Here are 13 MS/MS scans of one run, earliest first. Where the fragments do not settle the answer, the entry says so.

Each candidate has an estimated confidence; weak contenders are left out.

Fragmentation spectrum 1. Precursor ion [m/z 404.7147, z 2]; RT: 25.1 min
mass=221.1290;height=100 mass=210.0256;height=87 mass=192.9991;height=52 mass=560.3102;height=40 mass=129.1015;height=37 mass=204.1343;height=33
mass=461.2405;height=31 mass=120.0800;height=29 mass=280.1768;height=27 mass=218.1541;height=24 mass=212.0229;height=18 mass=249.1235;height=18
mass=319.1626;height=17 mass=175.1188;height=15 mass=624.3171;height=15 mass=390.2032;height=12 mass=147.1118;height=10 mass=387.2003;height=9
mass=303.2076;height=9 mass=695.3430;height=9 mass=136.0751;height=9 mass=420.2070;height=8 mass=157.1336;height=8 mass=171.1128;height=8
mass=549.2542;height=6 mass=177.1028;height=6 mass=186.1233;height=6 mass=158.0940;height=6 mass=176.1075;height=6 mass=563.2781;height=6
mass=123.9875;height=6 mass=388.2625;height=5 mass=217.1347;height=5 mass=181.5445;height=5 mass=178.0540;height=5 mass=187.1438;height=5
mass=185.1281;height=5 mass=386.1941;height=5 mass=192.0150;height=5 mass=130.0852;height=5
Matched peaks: 147.1118 is y1+, 204.1343 is y2+, 319.1626 is y3+, 390.2032 is y4+, 461.2405 is y5+, 560.3102 is y6+, 249.1235 is b2+, 129.1015 is y1-H2O+, 130.0852 is y1-NH3+, 186.1233 is y2-H2O+, 221.1290 is a2+, 171.1128 is internal VA, 120.0800 is immonium F
Potential peptides:
* TFVAADGK, 99%

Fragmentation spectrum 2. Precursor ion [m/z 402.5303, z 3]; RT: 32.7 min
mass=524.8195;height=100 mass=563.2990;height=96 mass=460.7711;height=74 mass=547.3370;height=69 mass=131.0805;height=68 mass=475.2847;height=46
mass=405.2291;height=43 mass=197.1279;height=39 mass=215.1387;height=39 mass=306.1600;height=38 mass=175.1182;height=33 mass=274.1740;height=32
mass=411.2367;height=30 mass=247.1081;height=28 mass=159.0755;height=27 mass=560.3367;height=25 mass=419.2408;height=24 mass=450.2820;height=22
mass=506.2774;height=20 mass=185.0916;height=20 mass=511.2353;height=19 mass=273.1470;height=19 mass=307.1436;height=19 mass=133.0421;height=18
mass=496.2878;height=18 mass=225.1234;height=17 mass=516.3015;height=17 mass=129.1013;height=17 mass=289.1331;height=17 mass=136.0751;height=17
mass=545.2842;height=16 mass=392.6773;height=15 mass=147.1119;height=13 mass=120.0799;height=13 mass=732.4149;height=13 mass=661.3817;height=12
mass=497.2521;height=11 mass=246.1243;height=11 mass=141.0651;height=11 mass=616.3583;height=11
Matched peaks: 147.1119 is y1+, 450.2820 is y3+, 547.3370 is y4+, 274.1740 is y4++, 661.3817 is y5+, 732.4149 is y6+, 497.2521 is y8++, 129.1013 is y1-H2O+, 185.0916 is a2+, 120.0799 is immonium F, 133.0421 is immonium C(cam)
Potential peptides:
* DPC(cam)TANPFRK, 99%

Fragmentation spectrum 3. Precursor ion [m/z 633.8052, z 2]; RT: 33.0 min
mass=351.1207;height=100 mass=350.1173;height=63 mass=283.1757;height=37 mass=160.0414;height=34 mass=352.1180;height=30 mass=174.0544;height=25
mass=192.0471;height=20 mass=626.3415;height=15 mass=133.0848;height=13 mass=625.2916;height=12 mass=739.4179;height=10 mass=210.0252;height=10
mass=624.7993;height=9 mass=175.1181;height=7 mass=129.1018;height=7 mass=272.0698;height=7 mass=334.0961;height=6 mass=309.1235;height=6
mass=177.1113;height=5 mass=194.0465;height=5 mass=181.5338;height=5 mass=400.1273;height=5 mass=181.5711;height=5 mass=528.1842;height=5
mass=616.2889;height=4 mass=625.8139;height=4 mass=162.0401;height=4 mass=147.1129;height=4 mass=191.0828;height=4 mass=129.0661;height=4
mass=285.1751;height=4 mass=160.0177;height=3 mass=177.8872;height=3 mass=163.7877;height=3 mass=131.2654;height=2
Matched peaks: 175.1181 is y1+, 626.3415 is y5+, 739.4179 is y6+, 272.0698 is b2+, 400.1273 is b3+, 528.1842 is b4+, 624.7993 is parent-H2O++, 625.2916 is parent-NH3++
Potential peptides:
* (pyro)-QC(cam)QQLSQHVR, 90%

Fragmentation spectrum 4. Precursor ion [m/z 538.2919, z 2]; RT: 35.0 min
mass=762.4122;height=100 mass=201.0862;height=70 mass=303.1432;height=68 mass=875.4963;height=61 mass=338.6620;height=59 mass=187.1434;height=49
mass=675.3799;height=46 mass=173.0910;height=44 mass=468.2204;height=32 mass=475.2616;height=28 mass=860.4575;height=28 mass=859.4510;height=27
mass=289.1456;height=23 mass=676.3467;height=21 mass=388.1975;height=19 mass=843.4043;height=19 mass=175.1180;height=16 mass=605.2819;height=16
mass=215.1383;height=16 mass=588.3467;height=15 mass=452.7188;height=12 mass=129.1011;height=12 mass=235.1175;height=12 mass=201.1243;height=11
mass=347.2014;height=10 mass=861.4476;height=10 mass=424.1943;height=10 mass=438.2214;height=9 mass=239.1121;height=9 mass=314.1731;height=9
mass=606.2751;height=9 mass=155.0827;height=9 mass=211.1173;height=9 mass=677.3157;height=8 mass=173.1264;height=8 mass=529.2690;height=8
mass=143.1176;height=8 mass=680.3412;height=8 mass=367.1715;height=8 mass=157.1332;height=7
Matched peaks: 175.1180 is y1+, 347.2014 is y3+, 475.2616 is y4+, 588.3467 is y5+, 675.3799 is y6+, 762.4122 is y7+, 875.4963 is y8+, 201.0862 is b2+, 314.1731 is b3+, 173.0910 is a2+, 201.1243 is internal LS
Potential peptides:
* AELSSLQTAR, 99%

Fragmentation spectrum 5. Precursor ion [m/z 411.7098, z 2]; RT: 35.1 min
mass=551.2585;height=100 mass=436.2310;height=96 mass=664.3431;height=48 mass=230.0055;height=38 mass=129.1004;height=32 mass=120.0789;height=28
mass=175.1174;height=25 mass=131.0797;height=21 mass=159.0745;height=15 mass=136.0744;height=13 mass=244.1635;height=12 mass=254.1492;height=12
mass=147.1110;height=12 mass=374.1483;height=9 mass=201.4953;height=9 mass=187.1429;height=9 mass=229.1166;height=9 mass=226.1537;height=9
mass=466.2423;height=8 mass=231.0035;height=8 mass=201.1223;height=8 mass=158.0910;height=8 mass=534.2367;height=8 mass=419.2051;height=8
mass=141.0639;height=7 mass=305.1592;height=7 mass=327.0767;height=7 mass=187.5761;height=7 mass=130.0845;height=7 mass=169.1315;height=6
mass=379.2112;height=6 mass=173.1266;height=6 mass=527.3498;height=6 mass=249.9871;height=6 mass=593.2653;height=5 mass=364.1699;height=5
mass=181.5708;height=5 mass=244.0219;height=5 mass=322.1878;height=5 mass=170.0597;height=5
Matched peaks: 175.1174 is y1+, 322.1878 is y2+, 379.2112 is y3+, 436.2310 is y4+, 551.2585 is y5+, 664.3431 is y6+, 159.0745 is b2+, 158.0910 is y1-NH3+, 305.1592 is y2-NH3+, 419.2051 is y4-NH3+, 534.2367 is y5-NH3+, 141.0639 is b2-H2O+, 254.1492 is b3-H2O+, 131.0797 is a2+, 244.1635 is a3+, 201.1223 is internal LD-CO, 229.1166 is internal LD, 120.0789 is immonium F
Potential peptides:
* GTLDGGFR, 99%

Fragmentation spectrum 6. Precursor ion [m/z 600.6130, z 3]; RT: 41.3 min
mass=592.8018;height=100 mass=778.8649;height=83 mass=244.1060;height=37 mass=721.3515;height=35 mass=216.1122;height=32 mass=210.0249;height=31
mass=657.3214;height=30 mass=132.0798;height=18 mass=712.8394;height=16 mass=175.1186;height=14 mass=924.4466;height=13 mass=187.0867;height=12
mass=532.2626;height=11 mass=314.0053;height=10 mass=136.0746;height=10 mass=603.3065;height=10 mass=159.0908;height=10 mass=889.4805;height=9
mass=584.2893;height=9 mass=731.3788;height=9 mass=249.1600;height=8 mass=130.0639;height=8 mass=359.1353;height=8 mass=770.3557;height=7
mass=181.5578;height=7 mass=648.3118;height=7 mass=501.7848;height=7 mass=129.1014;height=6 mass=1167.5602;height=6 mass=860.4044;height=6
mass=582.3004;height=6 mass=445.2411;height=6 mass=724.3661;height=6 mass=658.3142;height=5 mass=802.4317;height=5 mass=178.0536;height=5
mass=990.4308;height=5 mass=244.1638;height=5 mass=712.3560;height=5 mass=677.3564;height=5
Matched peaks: 175.1186 is y1+, 532.2626 is y5+, 603.3065 is y6+, 860.4044 is y8+, 592.8018 is y11++, 657.3214 is y12++, 721.3515 is y13++, 778.8649 is y14++, 244.1060 is b2+, 359.1353 is b3+, 1167.5602 is y11-NH3+, 584.2893 is y11-NH3++, 648.3118 is y12-H2O++, 712.8394 is y13-NH3++, 770.3557 is y14-NH3++, 216.1122 is a2+, 582.3004 is internal PAREQ, 159.0908 is immonium W
Potential peptides:
* GWDQEPAREQAGGGWR, 99%

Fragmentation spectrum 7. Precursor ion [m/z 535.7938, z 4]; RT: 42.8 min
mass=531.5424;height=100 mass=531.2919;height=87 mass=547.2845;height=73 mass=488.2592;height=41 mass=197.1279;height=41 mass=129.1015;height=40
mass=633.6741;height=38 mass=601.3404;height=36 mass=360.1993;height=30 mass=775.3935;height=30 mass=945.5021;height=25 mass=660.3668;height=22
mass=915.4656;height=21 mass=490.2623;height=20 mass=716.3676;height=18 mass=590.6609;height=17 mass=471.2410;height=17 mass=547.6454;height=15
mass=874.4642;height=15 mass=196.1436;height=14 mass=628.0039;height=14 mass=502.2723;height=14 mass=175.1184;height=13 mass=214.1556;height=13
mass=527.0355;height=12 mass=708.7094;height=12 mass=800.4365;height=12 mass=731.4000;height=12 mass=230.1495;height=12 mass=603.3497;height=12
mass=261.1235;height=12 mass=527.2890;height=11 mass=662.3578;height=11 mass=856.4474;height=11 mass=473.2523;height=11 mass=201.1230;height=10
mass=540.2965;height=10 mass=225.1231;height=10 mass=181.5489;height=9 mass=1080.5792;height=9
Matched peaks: 175.1184 is y1+, 360.1993 is y3+, 488.2592 is y4+, 601.3404 is y5+, 800.4365 is y7+, 915.4656 is y8+, 547.6454 is y14+++, 590.6609 is y15+++, 633.6741 is y16+++, 856.4474 is b7+, 225.1231 is b2-NH3+, 1080.5792 is b9-NH3+, 540.2965 is b9-H2O++, 662.3578 is b11-NH3++, 214.1556 is a2+, 531.2919 is parent-H2O++++, 531.5424 is parent-NH3++++
Potential peptides:
* QIEELRSQIKDAQLQNAR, 99%
Probably co-isolated: TKPYIQVDIGGGQTK [z=3] - 230.1495 is b2+, 490.2623 is y5+, 547.2845 is y6+, 603.3497 is b5+, 660.3668 is y7+, 775.3935 is y8+, 874.4642 is y9+, 945.5021 is b8+

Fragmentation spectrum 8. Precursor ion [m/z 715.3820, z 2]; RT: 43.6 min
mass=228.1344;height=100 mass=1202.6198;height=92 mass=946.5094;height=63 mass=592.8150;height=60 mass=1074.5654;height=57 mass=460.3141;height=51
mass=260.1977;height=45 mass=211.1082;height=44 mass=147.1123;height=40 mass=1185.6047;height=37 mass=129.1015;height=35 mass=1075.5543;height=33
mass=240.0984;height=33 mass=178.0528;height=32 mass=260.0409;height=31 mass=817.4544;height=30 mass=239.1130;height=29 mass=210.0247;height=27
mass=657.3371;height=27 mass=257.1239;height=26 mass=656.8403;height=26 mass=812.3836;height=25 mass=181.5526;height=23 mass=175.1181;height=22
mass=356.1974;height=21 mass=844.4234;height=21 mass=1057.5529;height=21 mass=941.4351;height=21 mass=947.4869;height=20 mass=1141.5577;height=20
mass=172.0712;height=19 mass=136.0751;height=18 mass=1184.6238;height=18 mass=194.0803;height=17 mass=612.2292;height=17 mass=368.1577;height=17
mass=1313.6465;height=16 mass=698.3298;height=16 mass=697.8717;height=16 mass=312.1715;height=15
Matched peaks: 147.1123 is y1+, 260.1977 is y2+, 460.3141 is y4+, 817.4544 is y7+, 946.5094 is y8+, 1074.5654 is y9+, 1202.6198 is y10+, 228.1344 is b2+, 356.1974 is b3+, 129.1015 is y1-H2O+, 1057.5529 is y9-NH3+, 1184.6238 is y10-H2O+, 1185.6047 is y10-NH3+, 592.8150 is y10-H2O++, 1313.6465 is y11-NH3+, 656.8403 is y11-H2O++, 657.3371 is y11-NH3++, 211.1082 is b2-NH3+, 257.1239 is internal QQ
Potential peptides:
* VQQQEDEITVLK, 99%

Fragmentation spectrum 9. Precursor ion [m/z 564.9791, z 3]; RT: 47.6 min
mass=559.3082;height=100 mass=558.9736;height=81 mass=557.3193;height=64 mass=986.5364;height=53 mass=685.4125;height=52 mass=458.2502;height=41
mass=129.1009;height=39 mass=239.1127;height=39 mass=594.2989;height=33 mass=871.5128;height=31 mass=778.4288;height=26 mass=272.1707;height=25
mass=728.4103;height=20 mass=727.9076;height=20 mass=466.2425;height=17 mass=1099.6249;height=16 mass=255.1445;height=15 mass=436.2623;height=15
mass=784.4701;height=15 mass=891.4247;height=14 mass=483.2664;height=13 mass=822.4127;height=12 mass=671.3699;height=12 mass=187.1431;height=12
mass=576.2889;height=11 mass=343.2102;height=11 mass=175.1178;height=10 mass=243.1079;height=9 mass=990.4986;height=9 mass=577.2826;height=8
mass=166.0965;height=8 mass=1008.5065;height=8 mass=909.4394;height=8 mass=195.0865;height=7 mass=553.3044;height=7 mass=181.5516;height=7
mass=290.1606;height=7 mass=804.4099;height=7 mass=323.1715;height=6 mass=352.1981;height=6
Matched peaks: 175.1178 is y1+, 272.1707 is y2+, 458.2502 is y3+, 557.3193 is y4+, 685.4125 is y5+, 343.2102 is y5++, 784.4701 is y6+, 871.5128 is y7+, 436.2623 is y7++, 986.5364 is y8+, 1099.6249 is y9+, 671.3699 is y11++, 727.9076 is y12++, 778.4288 is y13++, 239.1127 is b2+, 352.1981 is b3+, 466.2425 is b4+, 594.2989 is b5+, 822.4127 is b7+, 909.4394 is b8+, 1008.5065 is b9+, 255.1445 is y2-NH3+, 576.2889 is b5-H2O+, 891.4247 is b8-H2O+, 990.4986 is b9-H2O+, 558.9736 is parent-H2O+++, 559.3082 is parent-NH3+++, 243.1079 is internal NQ, 728.4103 is y12++ isotope
Potential peptides:
* HTLNQIDSVKVWPR, 99%

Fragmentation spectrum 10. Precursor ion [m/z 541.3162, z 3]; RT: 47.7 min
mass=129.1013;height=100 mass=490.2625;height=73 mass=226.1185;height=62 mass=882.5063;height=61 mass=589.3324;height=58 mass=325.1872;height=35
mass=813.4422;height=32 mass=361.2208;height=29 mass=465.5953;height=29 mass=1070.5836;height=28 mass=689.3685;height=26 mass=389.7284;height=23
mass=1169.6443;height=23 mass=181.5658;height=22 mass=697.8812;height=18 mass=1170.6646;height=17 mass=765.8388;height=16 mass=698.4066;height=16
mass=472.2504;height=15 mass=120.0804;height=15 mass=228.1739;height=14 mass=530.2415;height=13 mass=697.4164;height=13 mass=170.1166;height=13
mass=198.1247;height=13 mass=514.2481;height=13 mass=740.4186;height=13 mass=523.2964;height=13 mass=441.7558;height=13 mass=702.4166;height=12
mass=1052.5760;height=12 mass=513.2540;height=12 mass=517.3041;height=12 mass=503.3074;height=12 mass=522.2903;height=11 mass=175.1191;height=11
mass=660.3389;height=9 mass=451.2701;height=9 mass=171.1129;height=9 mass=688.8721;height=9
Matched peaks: none made
Potential peptides: no confident match

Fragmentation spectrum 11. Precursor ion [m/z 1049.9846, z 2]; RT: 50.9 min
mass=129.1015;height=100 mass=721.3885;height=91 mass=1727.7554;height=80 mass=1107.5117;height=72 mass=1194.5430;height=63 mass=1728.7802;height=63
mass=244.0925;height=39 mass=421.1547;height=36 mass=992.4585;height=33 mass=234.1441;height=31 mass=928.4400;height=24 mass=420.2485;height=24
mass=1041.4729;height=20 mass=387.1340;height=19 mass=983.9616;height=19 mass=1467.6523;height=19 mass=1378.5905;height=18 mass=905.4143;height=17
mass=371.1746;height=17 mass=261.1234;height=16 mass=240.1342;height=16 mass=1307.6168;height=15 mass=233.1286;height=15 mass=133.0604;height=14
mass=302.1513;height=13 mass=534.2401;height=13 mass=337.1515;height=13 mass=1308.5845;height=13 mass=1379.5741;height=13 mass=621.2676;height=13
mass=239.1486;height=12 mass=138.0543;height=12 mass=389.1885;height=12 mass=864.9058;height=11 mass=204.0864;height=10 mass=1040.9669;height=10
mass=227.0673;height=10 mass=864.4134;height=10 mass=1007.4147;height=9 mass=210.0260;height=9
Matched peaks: 234.1441 is y2+, 420.2485 is y4+, 721.3885 is y7+, 1107.5117 is y10+, 1194.5430 is y11+, 1307.6168 is y12+, 1467.6523 is y13+, 1727.7554 is y15+, 928.4400 is y16++, 244.0925 is b2+, 905.4143 is b7+, 992.4585 is b8+, 1378.5905 is b11+, 129.1015 is y1-H2O+, 983.9616 is y17-NH3++, 227.0673 is b2-NH3+, 1040.9669 is parent-H2O++, 1041.4729 is parent-NH3++, 233.1286 is internal PY-CO, 261.1234 is internal PY, 302.1513 is internal PGF, 387.1340 is internal PC(cam)E, 421.1547 is internal PYC(cam), 534.2401 is internal PYC(cam)I, 621.2676 is internal PYC(cam)IS
Potential peptides:
* DQKPYC(cam)ISPC(cam)EPGFSVSK, 99%

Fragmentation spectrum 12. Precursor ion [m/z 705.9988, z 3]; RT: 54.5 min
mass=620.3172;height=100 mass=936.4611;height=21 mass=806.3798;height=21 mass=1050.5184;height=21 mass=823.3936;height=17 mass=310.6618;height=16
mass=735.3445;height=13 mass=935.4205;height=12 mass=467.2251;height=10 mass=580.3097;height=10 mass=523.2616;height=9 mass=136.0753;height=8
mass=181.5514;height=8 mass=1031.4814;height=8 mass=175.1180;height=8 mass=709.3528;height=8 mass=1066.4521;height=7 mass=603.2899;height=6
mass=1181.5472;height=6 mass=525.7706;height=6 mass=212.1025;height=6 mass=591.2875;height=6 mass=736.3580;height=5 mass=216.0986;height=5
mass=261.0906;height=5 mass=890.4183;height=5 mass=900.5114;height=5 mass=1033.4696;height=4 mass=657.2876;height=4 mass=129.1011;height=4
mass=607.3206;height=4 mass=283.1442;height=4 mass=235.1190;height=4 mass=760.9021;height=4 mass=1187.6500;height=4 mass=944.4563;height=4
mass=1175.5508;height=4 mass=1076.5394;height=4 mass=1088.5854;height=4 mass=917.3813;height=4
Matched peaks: 175.1180 is y1+, 523.2616 is y4+, 620.3172 is y5+, 310.6618 is y5++, 735.3445 is y6+, 806.3798 is y7+, 935.4205 is y8+, 1066.4521 is y9+, 467.2251 is b4+, 580.3097 is b5+, 709.3528 is b6+, 823.3936 is b7+, 936.4611 is b8+, 1050.5184 is b9+, 525.7706 is b9++, 1181.5472 is b10+, 591.2875 is b10++, 603.2899 is y5-NH3+, 261.0906 is internal ME, 136.0753 is immonium Y
Potential peptides:
* SELHIENLNMEADPGQYR, 99%

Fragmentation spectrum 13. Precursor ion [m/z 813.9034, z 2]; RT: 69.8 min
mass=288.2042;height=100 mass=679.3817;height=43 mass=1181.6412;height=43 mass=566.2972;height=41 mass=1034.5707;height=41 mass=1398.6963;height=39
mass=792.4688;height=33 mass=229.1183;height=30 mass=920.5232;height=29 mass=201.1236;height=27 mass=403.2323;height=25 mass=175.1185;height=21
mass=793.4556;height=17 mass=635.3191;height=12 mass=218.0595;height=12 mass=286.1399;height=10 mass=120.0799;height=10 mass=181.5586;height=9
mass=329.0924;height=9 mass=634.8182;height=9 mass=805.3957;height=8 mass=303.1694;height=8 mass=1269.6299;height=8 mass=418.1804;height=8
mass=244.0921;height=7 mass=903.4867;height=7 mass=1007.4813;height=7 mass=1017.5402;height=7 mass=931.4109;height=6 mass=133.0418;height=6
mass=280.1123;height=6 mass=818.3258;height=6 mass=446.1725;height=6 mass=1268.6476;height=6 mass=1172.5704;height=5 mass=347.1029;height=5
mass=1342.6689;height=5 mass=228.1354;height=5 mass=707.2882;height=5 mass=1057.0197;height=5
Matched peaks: 175.1185 is y1+, 288.2042 is y2+, 403.2323 is y3+, 566.2972 is y4+, 679.3817 is y5+, 792.4688 is y6+, 920.5232 is y7+, 1034.5707 is y8+, 1181.6412 is y9+, 1398.6963 is y11+, 229.1183 is b2+, 286.1399 is b3+, 446.1725 is b4+, 707.2882 is b6+, 903.4867 is y7-NH3+, 1017.5402 is y8-NH3+, 818.3258 is b7-NH3+, 931.4109 is b8-NH3+, 201.1236 is a2+, 418.1804 is a4+, 805.3957 is parent-NH3++, 218.0595 is internal GC(cam), 329.0924 is internal EGC(cam)-H2O, 347.1029 is internal EGC(cam), 120.0799 is immonium F
Potential peptides:
* VEGC(cam)FNQLLYDIR, 99%

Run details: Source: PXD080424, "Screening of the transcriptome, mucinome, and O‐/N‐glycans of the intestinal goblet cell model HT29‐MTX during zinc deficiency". Source organism: Homo sapiens. The study asks how zinc deficiency changes the secreted mucin O-glycoproteome (mucinome) of the human goblet cell model HT29-MTX. Cells were grown under zinc deficient, zinc adequate and control conditions in biological triplicates, and mucins in the culture supernatant (plus one cell lysate) were enriched and analysed by glycoproteomics. Proteins were cut into peptides with trypsin. Fragmentation was carried out by HCD, with Orbitrap Eclipse as the instrument.